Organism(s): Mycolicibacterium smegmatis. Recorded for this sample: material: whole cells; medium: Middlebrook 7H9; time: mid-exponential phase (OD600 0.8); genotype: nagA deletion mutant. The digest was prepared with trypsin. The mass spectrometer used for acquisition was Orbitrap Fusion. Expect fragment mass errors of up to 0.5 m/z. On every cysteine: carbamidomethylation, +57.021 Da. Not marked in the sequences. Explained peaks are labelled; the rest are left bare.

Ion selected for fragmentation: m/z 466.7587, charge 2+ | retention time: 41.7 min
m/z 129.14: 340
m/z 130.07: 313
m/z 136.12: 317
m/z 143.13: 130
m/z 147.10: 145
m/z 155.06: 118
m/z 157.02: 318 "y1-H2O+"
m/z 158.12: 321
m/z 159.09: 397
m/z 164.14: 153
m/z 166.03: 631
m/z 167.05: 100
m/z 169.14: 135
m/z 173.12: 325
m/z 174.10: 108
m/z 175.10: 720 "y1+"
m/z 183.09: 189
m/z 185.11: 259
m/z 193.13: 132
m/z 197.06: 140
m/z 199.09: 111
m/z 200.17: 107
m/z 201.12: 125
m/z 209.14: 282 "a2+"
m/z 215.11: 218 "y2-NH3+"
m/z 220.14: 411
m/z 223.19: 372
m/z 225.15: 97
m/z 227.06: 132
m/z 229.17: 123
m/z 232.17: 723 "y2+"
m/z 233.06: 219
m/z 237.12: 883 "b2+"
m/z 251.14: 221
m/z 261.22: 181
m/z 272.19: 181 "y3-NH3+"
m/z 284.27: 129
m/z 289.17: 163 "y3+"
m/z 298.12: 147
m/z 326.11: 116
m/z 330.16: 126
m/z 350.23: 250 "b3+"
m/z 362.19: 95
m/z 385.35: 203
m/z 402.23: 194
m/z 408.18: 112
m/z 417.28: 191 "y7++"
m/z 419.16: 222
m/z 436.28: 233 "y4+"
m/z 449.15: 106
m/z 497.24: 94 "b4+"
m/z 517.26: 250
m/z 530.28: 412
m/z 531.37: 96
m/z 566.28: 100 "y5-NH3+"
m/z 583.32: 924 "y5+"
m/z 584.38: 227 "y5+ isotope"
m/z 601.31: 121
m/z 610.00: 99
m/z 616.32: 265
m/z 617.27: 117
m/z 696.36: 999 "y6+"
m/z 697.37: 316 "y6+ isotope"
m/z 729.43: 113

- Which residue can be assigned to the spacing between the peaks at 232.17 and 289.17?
  The step is 57.00; glycine (G) has residue mass 57.02 and matches it.

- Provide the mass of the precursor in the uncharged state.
  By the relation M = (m/z − 1.00728) × 2, M is 931.503 Da.

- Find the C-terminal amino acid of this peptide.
  R (arginine).

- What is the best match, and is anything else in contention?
  VHLFFGGR, probability 0.99

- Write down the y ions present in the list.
  y1, y2, y3, y4, y5, y6 and y7.

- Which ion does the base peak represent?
  m/z 696.36 corresponds to y6+, i.e. the last 6 residues (LFFGGR), charge 1+.

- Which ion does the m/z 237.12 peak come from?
  Assignment for m/z 237.12: b2+, i.e. the first 2 residues (VH), charge 1+.

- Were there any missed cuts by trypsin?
  It has none.